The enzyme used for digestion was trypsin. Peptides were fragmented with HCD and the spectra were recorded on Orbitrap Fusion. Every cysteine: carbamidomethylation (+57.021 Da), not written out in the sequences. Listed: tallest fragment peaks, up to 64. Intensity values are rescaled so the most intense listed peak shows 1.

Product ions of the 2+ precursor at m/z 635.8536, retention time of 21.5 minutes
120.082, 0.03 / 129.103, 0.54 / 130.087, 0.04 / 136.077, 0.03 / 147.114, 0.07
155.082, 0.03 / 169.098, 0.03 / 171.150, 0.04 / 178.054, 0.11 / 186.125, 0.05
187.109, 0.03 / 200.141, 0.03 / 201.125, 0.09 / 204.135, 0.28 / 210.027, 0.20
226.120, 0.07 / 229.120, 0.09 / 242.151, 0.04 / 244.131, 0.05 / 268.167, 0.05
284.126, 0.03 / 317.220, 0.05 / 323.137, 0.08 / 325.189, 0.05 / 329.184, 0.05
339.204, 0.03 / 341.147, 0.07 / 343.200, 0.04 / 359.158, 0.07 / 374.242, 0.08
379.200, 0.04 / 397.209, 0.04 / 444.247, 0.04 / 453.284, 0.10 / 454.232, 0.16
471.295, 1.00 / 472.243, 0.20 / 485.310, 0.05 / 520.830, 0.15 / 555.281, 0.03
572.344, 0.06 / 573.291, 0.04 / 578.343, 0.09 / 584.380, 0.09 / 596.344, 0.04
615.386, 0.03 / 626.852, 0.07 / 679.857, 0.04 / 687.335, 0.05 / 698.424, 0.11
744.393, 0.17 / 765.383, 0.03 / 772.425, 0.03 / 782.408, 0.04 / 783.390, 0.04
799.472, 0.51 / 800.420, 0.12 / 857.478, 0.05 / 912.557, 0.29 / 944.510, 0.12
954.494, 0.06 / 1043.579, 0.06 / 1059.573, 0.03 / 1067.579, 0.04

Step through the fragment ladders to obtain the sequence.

The 2+ precursor ion, m/z 635.8536, has neutral mass 1269.693 Da.

Stepping through the y ions from the C-terminus, beginning from water plus a proton (19.018):
y1 147.114: +128.096 = K
y2 204.135: +57.021 = G
y3 317.220: +113.085 = L/I
y4 374.242: +57.022 = G
y5 471.295: +97.053 = P
y6 584.380: +113.085 = L/I
y7 698.424: +114.044 = N
y8 799.472: +101.048 = T
y9 912.557: +113.085 = L/I
From the last y ion up to MH+: 358.14 = an unresolved gap

The b ions, taken from the N-terminus, build up from a proton (1.007):
b(n) 359.158: +358.151 = an unresolved gap
b(n) 472.243: +113.085 = L/I
b(n) 573.291: +101.048 = T
b(n) 687.335: +114.044 = N
b(n) 800.420: +113.085 = L/I
b(n) 954.494: +154.074 = perhaps G + P (order unknown)
b(n) 1067.579: +113.085 = L/I
Beyond the last b ion, up to the whole peptide (MH+, less water): 185.11 = perhaps G + K (order unknown)

Combined: <358.151>LTNLPGLGK. These steps give only the mass of each gap. I and L are not distinguished.

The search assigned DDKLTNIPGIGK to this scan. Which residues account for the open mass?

358.151 Da is DDK, whose residues add up to 358.149.
The whole peptide comes to 1269.693 Da, against 1269.693 measured.

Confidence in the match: 99%
What each peak is:
- 147.114: y1
- 204.135: y2
- 317.220: y3
- 374.242: y4
- 471.295: y5
- 584.380: y6
- 698.424: y7
- 799.472: y8
- 912.557: y9
- 520.830: y10++
- 578.343: y11++
- 359.158: b3
- 472.243: b4
- 573.291: b5
- 687.335: b6
- 800.420: b7
- 954.494: b9
- 1067.579: b10
- 129.103: y1-H2O
- 130.087: y1-NH3
- 186.125: y2-H2O
- 187.109: y2-NH3
- 341.147: b3-H2O
- 454.232: b4-H2O
- 555.281: b5-H2O
- 782.408: b7-H2O
- 783.390: b7-NH3
- 444.247: a4
- 772.425: a7
- 626.852: precursor-H2O++
- 155.082: PG internal
- 244.131: DK internal
- 268.167: IPG internal
- 325.189: NIP internal
- 329.184: LTN internal
Another precursor seems to contribute: EVVSIGDSPLQK (2+), giving b2 229.120, y4 485.310, y5 572.344, y7 744.393, y8 857.478, y9 944.510, y10 1043.579